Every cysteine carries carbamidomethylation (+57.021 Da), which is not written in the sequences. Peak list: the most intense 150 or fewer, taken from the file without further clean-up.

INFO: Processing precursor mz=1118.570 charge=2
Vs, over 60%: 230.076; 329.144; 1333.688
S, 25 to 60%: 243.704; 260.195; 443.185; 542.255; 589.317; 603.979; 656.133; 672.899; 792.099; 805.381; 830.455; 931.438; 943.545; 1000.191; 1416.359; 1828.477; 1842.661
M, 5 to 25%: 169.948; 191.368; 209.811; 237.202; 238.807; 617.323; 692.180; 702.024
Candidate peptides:
#1 NDVNVTFIFQDILQAEELK: 99%
PTMs: none
Chemical formula: C101H158N24O33
Explained intensity: 47%
Bond coverage: 9 of 18
Organism: Flavobacterium johnsoniae
Residues whose order the peaks leave open: N1-D2, T6-I8, F9-D11, L13-Q14, A15-E17, L18-K19
Peak annotations:
260.195: y2
589.317: y5
830.455: y7
943.545: y8
1333.688: y11
230.076: b2
329.144: b3
443.185: b4
542.255: b5

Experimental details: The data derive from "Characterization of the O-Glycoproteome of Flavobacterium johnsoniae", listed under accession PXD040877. Sample species: Flavobacterium johnsoniae UW101. Recorded for this sample: strain: UW101; material: soluble fraction; extract: SDS-PAGE gel bands, trypsin digest. Digestion: trypsin. Instrument of acquisition: Orbitrap Fusion Lumos.